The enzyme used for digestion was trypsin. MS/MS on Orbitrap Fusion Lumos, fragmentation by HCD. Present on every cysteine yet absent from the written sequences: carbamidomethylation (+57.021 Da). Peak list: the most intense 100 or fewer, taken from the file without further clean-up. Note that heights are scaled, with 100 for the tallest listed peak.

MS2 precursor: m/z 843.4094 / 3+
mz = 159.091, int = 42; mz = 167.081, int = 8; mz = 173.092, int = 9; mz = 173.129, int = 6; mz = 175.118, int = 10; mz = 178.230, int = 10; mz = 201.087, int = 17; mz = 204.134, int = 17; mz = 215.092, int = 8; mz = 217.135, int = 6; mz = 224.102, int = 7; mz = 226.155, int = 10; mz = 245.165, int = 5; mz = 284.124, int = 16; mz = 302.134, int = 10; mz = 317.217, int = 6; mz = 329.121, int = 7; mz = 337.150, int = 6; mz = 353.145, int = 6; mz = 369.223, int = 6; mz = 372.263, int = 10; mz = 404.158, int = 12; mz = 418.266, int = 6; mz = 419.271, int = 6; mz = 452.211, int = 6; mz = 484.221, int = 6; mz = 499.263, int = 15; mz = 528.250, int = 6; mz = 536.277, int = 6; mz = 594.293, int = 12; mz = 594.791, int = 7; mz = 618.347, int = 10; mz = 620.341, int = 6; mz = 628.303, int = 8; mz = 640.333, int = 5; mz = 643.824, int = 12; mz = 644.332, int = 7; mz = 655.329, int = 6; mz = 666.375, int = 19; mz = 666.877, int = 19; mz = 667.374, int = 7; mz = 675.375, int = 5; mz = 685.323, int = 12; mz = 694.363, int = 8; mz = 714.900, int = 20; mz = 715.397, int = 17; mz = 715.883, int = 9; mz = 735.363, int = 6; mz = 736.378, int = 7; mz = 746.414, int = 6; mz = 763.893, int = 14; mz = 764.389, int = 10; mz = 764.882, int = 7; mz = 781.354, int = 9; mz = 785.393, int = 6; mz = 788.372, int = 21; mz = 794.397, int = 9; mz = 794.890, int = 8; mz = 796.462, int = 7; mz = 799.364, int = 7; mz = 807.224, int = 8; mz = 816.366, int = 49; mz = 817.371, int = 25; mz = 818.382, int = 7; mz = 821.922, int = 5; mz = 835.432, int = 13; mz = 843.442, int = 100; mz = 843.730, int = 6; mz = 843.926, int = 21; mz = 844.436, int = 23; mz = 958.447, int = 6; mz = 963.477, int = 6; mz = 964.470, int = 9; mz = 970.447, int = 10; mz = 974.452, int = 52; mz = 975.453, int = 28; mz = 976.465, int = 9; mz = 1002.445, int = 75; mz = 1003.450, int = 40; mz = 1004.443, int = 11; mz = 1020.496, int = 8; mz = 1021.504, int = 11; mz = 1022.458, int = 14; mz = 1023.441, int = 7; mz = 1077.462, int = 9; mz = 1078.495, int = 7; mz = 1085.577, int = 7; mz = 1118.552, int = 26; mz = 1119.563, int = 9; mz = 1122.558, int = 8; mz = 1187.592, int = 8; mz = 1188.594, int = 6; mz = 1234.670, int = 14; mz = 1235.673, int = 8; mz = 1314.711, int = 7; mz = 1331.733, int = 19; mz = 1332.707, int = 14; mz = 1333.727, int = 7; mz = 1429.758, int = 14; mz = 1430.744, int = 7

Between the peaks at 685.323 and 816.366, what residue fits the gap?
The gap is 131.043, which matches methionine (M), residue mass 131.040.

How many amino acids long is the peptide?
It has 21 residues.

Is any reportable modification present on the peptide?
Yes, as follows: phosphorylation on S18.

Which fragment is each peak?
372.263 -> y3 +PKK | 781.354 -> y6 +NQS(+79.97) | 763.893 -> y13²⁺ | 499.263 -> b4 | 628.303 -> b5 +E | 685.323 -> b6 +G | 816.366 -> b7 +M | 1002.445 -> b8 +W | 796.462 -> y7-H3PO4 | 1234.670 -> y11-H3PO4 | 1331.733 -> y12-H3PO4 | 666.375 -> y12-H3PO4²⁺ | 714.900 -> y13-H3PO4²⁺ | 788.372 -> a7 | 974.452 -> a8 | 159.091 -> imm(W) | 666.877 -> y12-H3PO4²⁺ 13C | 667.374 -> y12-H3PO4²⁺ 13C2 | 715.397 -> y13-H3PO4²⁺ 13C | 764.389 -> y13²⁺ 13C | 817.371 -> b7 13C | 975.453 -> a8 13C | 976.465 -> a8 13C2 | 1003.450 -> b8 13C | 1235.673 -> y11-H3PO4 13C

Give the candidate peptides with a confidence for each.
RQVDEGMWPPPNNLLNQS(+79.97)PKK
Match probability: 0.99
Not ruled out: n/a

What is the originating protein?
SRC kinase signaling inhibitor 1 (Srcin1, Q9QWI6), residues 894 to 914.

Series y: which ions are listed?
y3, y6 and y13.